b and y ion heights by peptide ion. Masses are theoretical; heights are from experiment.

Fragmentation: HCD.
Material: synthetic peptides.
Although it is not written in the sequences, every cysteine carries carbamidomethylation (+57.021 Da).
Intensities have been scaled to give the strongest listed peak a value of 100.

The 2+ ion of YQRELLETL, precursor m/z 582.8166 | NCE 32
132.102  29 y_1
233.150  61 y_2
292.129  4 b_2
345.682  4 b_5++
448.230  6 b_3
577.273  11 b_4
690.357  36 b_5
803.441  54 b_6
873.504  6 y_7
932.484  100 b_7
1033.531  12 b_8

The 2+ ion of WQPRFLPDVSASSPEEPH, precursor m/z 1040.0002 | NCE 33
156.077  44 y_1
253.130  100 y_2
315.145  6 b_2
382.172  5 y_3
511.215  1 y_4
568.299  2 b_4
570.303  2 b_9++
608.267  18 y_5
613.819  2 b_10++
695.299  3 y_6
715.367  2 b_5
782.332  2 y_7
828.452  9 b_6
853.369  2 y_8
882.931  3 y_16++
940.401  2 y_9
1039.469  3 y_10
1040.531  47 b_8
1139.600  5 b_9
1226.632  2 b_10
1251.549  3 y_12
1297.669  3 b_11
1384.701  4 b_12
1471.733  8 b_13
1697.828  5 b_15
1826.871  11 b_16

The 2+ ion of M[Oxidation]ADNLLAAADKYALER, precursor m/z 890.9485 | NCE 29
175.119  11 y_1
219.080  12 b_2
304.162  5 y_2
334.107  8 b_3
417.246  5 y_3
448.150  20 b_4
488.283  9 y_4
518.775  2 y_9++
554.293  4 y_10++
561.234  40 b_5
610.835  6 y_11++
651.346  10 y_5
667.377  5 y_12++
674.318  12 b_6
724.399  15 y_13++
745.355  6 b_7
779.441  25 y_6
781.912  11 y_14++
816.392  3 b_8
817.431  3 y_15++
887.429  2 b_9
894.468  17 y_7
965.505  36 y_8
1002.456  2 b_10
1036.542  61 y_9
1107.579  100 y_10
1220.663  64 y_11
1293.614  2 b_12
1333.747  10 y_12
1447.790  7 y_13
1562.817  6 y_14
1633.854  1 y_15

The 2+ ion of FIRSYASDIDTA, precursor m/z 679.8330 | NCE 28
191.103  38 y_2
261.160  2 b_2
306.130  7 y_3
417.261  6 b_3
470.730  33 b_8++
527.272  8 b_9++
584.785  23 b_10++
635.309  31 b_11++
667.356  9 b_5
738.393  22 b_6
825.425  14 b_7
940.452  100 b_8
1053.536  55 b_9
1098.506  4 y_10
1168.563  87 b_10

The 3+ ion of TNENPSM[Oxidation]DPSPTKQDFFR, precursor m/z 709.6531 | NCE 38
175.119  26 y_1
216.098  93 b_2
322.187  10 y_2
345.140  26 b_3
420.722  7 y_6++
459.183  4 b_4
469.256  61 y_3
471.246  8 y_7++
519.772  60 y_8++
563.288  19 y_9++
584.283  23 y_4
611.814  61 y_10++
669.328  6 y_11++
712.341  43 y_5
742.846  5 y_12++
786.362  10 y_13++
834.888  14 y_14++
840.436  24 y_6
941.484  19 y_7
1038.537  64 y_8
1125.569  19 y_9
1222.621  100 y_10
1337.648  10 y_11

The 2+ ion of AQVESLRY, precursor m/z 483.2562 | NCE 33
182.081  8 y_1
200.103  51 b_2
299.171  4 b_3
338.182  4 y_2
451.266  3 y_3
538.298  26 y_4
667.341  52 y_5
766.409  100 y_6

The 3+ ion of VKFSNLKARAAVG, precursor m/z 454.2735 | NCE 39
175.108  13 y_2
228.171  8 b_2
336.711  7 y_7++
375.239  3 b_3
393.253  8 y_8++
450.275  11 y_9++
473.283  16 y_5
493.791  25 y_10++
544.320  100 y_6
567.325  28 y_11++
576.314  1 b_5
593.856  3 b_11++
631.372  16 y_12++
672.415  79 y_7
785.499  29 y_8
899.542  21 y_9
986.574  33 y_10
1133.643  13 y_11

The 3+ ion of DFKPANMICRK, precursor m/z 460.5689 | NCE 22
263.103  6 b_2
288.668  3 y_4++
337.169  2 b_6++
354.188  4 y_5++
402.689  3 b_7++
411.210  2 y_6++
446.728  2 y_7++
463.245  28 y_3
495.255  100 y_8++
559.302  51 y_9++
576.329  14 y_4
632.836  3 y_10++
673.330  11 b_6
707.369  3 y_5
804.371  9 b_7
821.412  1 y_6

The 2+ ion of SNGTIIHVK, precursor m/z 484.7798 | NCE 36
147.113  29 y_1
202.082  58 b_2
246.181  40 y_2
259.104  15 b_3
305.208  3 y_5++
355.732  1 y_6++
360.151  6 b_4
383.240  100 y_3
384.242  16 y_7++
473.235  1 b_5
496.324  63 y_4
609.408  43 y_5
710.456  12 y_6
723.378  2 b_7
767.477  39 y_7
881.520  2 y_8

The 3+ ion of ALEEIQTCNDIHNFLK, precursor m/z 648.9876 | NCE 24
147.113  5 y_1
185.128  49 b_2
260.197  3 y_2
314.171  11 b_3
386.229  2 y_6++
407.265  3 y_3
443.214  14 b_4
500.764  2 y_8++
521.308  6 y_4
556.298  5 b_5
580.779  8 y_9++
631.303  28 y_10++
658.367  8 y_5
684.356  1 b_6
695.333  36 y_11++
751.875  35 y_12++
771.451  3 y_6
816.396  45 y_13++
880.917  100 y_14++
886.478  2 y_7
937.459  3 y_15++
1000.521  4 y_8
1160.552  5 y_9
1261.599  8 y_10
1389.658  2 y_11

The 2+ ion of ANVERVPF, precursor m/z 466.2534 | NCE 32
166.086  46 y_1
186.087  66 b_2
263.139  92 y_2
285.156  4 b_3
285.653  3 b_5++
518.309  38 y_4
570.299  38 b_5
647.351  100 y_5
669.368  22 b_6
746.420  97 y_6
860.462  9 y_7

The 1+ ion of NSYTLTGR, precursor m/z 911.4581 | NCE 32
175.119  68 y_1
202.082  28 b_2
232.140  27 y_2
333.188  24 y_3
365.146  46 b_3
446.272  20 y_4
466.193  100 b_4
547.320  17 y_5
579.277  10 b_5
680.325  23 b_6
710.383  18 y_6